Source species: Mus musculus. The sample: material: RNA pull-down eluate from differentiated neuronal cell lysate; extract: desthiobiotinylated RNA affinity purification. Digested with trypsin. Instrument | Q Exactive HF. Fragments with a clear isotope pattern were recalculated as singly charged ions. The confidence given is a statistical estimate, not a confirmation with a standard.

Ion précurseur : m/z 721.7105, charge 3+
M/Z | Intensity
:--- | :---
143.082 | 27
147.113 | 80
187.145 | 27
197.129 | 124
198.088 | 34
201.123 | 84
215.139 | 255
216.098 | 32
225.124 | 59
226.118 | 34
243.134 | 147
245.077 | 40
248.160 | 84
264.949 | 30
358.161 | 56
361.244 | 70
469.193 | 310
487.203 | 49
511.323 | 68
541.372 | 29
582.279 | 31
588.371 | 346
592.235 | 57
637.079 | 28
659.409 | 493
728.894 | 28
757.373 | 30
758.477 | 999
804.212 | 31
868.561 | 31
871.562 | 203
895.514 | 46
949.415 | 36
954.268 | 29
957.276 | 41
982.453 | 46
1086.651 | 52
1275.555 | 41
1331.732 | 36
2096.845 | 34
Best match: ELEDLEGYQNTIVAGGLITK, probability 0.99
Modified residues: none; Calculated monoisotopic mass: 2162.1107 Da; Error: -0.5 ppm; Explained intensity: 79%; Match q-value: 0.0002; Organism: Mus musculus; Stretches of unproven order: E1-L2, E3-D4, L5-Y8, N10-T11, G15-L17
Matched peaks: 147.113: y1, 198.088: internal NT-H2O, 215.139: a2, 216.098: internal NT, 225.124: b2-H2O, 243.134: b2, 245.077: internal ED, 248.160: y2, 358.161: internal LED, 361.244: y3, 469.193: b4-H2O, 487.203: b4, 582.279: b5-H2O, 588.371: y6, 659.409: y7, 758.477: y8, 871.562: y9, 949.415: b8, 1086.651: y11